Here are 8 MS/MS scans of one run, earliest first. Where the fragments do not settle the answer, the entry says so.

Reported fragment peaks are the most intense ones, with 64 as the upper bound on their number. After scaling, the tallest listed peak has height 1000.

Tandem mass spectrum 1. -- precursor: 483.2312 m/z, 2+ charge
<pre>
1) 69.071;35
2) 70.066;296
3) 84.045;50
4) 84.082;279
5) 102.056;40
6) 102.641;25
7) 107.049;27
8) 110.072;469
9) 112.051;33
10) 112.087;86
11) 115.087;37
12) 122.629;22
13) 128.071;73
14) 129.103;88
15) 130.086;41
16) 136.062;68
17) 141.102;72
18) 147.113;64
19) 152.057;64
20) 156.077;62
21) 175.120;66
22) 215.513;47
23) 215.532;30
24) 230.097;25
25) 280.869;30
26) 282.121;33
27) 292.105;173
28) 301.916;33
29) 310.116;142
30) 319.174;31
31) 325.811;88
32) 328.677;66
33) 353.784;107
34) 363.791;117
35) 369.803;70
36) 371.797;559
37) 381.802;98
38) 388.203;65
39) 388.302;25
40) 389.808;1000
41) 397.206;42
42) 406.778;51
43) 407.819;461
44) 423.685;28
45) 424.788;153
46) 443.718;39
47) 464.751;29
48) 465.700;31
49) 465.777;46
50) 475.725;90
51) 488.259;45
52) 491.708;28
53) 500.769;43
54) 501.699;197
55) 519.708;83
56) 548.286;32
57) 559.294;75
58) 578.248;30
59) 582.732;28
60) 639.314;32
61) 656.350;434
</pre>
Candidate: GDHPAAQNR
Certainty: very strong
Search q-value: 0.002; Species: Homo sapiens; Residues whose order the peaks leave open: G1-D2, A6-N8
Peak assignments: immonium H at 110.07; y6 at 656.35; immonium P at 70.07; b3-H2O at 292.11; b3 at 310.12; immonium R-NH3 at 112.09; y5 at 559.29; y1 at 175.12; y6 2+ at 328.68; immonium Q-NH3 at 84.05; y4 at 488.26; y7 2+ at 397.21; a3 at 282.12

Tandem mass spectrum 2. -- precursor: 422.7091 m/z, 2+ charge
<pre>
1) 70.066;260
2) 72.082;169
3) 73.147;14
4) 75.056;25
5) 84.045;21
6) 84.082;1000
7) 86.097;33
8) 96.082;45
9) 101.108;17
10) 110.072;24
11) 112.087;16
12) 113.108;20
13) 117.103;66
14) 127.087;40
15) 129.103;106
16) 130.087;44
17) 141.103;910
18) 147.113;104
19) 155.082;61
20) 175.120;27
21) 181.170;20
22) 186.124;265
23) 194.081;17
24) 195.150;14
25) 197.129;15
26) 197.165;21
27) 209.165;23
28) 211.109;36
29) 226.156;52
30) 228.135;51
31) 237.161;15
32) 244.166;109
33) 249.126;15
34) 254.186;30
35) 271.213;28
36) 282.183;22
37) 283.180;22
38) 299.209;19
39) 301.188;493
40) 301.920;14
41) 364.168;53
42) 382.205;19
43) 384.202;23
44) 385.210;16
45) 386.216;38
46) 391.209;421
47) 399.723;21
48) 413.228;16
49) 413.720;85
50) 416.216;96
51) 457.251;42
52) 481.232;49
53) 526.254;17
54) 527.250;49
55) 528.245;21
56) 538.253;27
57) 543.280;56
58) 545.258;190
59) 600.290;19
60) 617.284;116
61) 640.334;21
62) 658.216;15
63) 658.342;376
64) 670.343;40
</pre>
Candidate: VQC[Carbamidomethyl]AGGPR
Certainty: strong
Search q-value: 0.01; Species: Homo sapiens; Residues whose order the peaks leave open: V1-Q2, G5-P7
Peak assignments: immonium P at 70.07; immonium V at 72.08; y6 at 617.28; b2 at 228.14; y5 at 457.25; y4 at 386.22; b2-NH3 at 211.11; y1 at 175.12; immonium Q-NH3 at 84.05; immonium R-NH3 at 112.09

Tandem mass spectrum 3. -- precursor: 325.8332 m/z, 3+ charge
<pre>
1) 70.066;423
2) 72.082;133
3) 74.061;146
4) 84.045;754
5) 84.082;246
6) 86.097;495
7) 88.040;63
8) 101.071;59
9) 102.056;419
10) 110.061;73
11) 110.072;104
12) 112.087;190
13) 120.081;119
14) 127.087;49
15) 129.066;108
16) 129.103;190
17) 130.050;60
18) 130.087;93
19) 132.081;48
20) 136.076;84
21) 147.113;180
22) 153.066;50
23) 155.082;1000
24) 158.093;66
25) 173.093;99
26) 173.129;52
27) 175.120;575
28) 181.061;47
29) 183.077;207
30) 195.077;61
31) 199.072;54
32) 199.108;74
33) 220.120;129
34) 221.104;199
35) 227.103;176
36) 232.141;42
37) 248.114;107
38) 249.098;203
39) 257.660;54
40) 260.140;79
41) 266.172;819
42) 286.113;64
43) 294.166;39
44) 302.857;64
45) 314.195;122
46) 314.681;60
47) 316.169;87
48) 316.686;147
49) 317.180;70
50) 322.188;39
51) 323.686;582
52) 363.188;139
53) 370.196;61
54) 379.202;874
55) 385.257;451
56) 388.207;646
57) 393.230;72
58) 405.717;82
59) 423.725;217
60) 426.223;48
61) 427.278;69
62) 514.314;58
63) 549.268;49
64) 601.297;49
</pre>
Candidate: EAEDSLRR
Certainty: very strong
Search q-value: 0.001; Species: Homo sapiens; Residues whose order the peaks leave open: S5-R7
Peak assignments: y6-H2O 2+ at 379.20; y4 2+ at 266.17; immonium E-H2O at 84.05; y6 2+ at 388.21; y5 2+ at 323.69; y1 at 175.12; immonium L/I at 86.10; a1 at 102.06; y7 2+ at 423.73; b2-H2O at 183.08; immonium R-NH3 at 112.09; y2-NH3 at 314.20; a2 at 173.09; y3-NH3 at 427.28; y1-NH3 at 158.09; immonium D at 88.04; y5-H2O 2+ at 314.68; y4-NH3 at 514.31; y4-NH3 2+ at 257.66

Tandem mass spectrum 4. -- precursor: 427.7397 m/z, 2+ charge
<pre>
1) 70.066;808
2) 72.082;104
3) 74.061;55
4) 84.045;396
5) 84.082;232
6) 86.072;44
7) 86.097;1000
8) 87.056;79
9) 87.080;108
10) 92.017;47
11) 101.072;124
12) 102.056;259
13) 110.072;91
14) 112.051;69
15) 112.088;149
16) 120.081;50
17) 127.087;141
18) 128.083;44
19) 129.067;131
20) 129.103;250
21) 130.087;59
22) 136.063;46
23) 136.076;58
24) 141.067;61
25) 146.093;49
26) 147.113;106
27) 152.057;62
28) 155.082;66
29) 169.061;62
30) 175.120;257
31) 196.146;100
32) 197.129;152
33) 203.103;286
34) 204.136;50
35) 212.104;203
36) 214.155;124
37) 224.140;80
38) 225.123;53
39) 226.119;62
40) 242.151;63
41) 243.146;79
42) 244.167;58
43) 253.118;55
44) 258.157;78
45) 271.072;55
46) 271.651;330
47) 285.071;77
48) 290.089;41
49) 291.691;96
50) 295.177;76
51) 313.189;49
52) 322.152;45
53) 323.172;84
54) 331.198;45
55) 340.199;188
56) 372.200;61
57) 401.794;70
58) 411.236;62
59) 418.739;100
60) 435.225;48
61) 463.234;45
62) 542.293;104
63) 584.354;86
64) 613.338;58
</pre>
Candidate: QLAPNKPS
Certainty: strong
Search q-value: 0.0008; Species: Homo sapiens; Residues whose order the peaks leave open: Q1-L2, P4-N5, P7-S8
Peak assignments: immonium L/I at 86.10; immonium P at 70.07; immonium Q-NH3 at 84.05; y5 2+ at 271.65; y2 at 203.10; immonium K-NH3 at 84.08; int. PN at 212.10; int. PNK at 340.20; a1 at 101.07; a2 at 214.16; y5 at 542.29; p-H2O 2+ at 418.74; b2-H2O at 224.14; immonium N at 87.06; int. NK at 243.15; b3-H2O at 295.18; b2 at 242.15; int. APNK at 411.24; y6 at 613.34; b2-NH3 at 225.12; b3 at 313.19; y3 at 331.20

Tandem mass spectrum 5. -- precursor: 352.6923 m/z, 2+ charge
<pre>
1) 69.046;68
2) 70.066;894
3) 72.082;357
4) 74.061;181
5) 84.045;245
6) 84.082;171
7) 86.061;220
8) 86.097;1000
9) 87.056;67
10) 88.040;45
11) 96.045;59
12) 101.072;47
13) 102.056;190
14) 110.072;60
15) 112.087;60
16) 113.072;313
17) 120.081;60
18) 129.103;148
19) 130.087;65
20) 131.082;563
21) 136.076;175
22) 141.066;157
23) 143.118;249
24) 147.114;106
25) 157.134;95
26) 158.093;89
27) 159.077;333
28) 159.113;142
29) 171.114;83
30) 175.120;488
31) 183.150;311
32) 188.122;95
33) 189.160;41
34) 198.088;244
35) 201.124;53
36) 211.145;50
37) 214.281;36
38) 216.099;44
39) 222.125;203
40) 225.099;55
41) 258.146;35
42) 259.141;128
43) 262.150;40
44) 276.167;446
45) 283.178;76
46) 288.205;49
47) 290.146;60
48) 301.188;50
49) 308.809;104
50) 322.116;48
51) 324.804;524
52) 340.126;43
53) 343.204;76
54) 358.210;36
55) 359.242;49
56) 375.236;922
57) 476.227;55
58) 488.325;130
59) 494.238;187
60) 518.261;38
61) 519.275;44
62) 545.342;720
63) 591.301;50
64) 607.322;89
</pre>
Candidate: INMAGAK
Certainty: moderate
Peak assignments: immonium L/I at 86.10; immonium K-NH3 at 84.08; y1-H2O at 129.10; y1 at 147.11; immonium N at 87.06; y1-NH3 at 130.09; y2-NH3 at 201.12; y6 at 591.30; y3-NH3 at 258.15

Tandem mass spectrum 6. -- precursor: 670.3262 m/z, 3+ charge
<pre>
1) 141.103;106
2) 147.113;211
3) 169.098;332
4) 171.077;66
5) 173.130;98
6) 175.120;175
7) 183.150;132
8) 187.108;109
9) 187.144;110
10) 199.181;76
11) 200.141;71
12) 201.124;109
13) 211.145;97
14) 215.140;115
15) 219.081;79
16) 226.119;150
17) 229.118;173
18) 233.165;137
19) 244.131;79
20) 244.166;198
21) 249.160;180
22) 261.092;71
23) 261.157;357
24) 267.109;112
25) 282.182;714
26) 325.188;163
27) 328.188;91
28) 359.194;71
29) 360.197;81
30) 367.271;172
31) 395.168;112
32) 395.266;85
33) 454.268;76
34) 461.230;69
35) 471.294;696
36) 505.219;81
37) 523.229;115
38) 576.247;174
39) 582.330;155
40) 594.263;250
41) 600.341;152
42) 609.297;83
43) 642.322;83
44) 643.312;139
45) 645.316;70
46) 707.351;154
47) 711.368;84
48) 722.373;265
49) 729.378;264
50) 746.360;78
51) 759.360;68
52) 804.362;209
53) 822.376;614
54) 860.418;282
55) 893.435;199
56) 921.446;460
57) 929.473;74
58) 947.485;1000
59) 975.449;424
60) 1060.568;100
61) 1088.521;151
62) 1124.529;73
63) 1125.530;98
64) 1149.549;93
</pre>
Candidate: EHQQALDVLDMEEPINK
Certainty: very strong
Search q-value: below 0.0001; Species: Homo sapiens; Residues whose order the peaks leave open: E1-H2, P14-I15
Peak assignments: y4 at 471.29; b7 at 822.38; b8 at 921.45; y8 at 975.45; y2 at 261.16; y7 at 860.42; y6 at 729.38; b5 at 594.26; y1 at 147.11; b7-H2O at 804.36; b5-H2O at 576.25; int. LD at 229.12; int. PIN at 325.19; y5-H2O at 582.33; b6 at 707.35; y5 at 600.34; y9 at 1088.52; y11-NH3 2+ at 643.31; int. PI-CO at 183.15; b4 at 523.23; b2 at 267.11; b3 at 395.17; int. LD-CO at 201.12; int. PI at 211.15; b10 at 1149.55; int. LDV at 328.19; y6-H2O at 711.37; b4-H2O at 505.22; y2-NH3 at 244.13; y4-NH3 at 454.27; int. ME at 261.09; b8 2+ at 461.23

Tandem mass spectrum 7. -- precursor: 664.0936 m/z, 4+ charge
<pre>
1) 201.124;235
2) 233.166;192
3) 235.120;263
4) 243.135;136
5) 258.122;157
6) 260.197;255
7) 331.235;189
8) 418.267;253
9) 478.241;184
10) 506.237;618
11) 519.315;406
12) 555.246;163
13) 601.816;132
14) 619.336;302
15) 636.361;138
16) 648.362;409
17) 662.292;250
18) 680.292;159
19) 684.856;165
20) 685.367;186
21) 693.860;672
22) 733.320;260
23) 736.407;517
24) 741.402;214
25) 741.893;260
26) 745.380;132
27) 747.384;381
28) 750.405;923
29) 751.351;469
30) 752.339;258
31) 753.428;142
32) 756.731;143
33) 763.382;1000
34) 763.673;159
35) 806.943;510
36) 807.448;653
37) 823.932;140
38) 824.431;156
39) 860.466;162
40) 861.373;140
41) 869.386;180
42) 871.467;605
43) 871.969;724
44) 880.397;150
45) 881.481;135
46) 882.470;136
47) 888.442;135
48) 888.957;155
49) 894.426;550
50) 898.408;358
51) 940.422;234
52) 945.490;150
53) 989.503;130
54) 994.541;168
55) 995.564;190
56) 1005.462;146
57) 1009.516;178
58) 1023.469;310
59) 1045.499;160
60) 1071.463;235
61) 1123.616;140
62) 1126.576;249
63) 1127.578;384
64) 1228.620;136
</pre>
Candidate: EASVHIQLEGRPSILEMDETSALK
Certainty: strong
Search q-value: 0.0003; Species: Homo sapiens; Residues whose order the peaks leave open: E1-L8, G10-L15, L23-K24
Peak assignments: y7 at 763.38; b14-H2O 2+ at 750.41; b16-H2O 2+ iso1 at 871.97; b13-H2O 2+ at 693.86; b15-H2O 2+ iso1 at 807.45; b5-H2O at 506.24; b16-H2O 2+ at 871.47; y8 at 894.43; b15-H2O 2+ at 806.94; y6 at 648.36; y5 at 519.32; b7-H2O at 747.38; y9 at 1023.47; y2 at 260.20; y4 at 418.27; y4-NH3 2+ at 201.12; y3 at 331.24; b8-H2O at 860.47; y15 2+ iso1 at 824.43; y9-H2O at 1005.46; y15 2+ at 823.93; int. LE at 243.14; y16 2+ at 888.44; y7-H2O at 745.38; b11-H2O 2+ at 601.82; b9-H2O at 989.50

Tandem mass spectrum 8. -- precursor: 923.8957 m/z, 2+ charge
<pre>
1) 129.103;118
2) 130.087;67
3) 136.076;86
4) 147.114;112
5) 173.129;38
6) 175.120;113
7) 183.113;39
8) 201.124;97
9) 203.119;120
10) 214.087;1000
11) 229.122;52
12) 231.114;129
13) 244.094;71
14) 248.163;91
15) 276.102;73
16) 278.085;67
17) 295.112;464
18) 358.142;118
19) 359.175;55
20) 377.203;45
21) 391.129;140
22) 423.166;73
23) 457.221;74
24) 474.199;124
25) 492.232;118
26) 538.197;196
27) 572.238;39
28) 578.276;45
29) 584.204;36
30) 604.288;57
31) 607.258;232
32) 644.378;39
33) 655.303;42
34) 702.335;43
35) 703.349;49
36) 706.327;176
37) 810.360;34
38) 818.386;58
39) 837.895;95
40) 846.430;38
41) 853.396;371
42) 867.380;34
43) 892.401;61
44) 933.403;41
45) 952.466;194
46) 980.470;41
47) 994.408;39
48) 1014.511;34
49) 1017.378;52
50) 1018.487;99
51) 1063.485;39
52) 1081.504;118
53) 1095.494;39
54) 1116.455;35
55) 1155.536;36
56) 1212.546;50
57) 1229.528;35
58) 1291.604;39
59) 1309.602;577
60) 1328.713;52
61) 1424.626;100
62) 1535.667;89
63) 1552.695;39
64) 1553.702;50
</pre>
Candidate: FM[Oxidation]QDPMEVFVDDETK
Certainty: very strong
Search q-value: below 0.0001; Species: Homo sapiens; Residues whose order the peaks leave open: F1-M2
Peak assignments: y11 at 1309.60; b2 at 295.11; y7 at 853.40; y5 at 607.26; b4 at 538.20; y8 at 952.47; y6 at 706.33; int. M[Oxidation]QD at 391.13; b2-CH4SO at 231.11; b4-CH4SO at 474.20; y4 at 492.23; y9 at 1081.50; y1-H2O at 129.10; int. PME at 358.14; y1 at 147.11; y12 at 1424.63; y2 at 248.16; y13-NH3 at 1535.67; int. M[Oxidation]Q at 276.10; b3 at 423.17; int. QD at 244.09; y1-NH3 at 130.09; b3-CH4SO at 359.18; y10 at 1212.55; y13 iso1 at 1553.70; int. PMEVFV at 703.35; y3 at 377.20; y11 2+ at 655.30; y13 at 1552.70; y11-H2O at 1291.60; b8 at 994.41; y9-H2O at 1063.49

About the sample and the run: The sample comes from Homo sapiens. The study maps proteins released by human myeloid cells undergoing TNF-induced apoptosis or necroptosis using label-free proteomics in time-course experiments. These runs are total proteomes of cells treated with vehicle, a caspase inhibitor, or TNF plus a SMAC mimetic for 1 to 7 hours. Conditions of this sample: time: 7 h; method: label-free. Enzyme used for proteolysis: trypsin. The fragmentation method was HCD.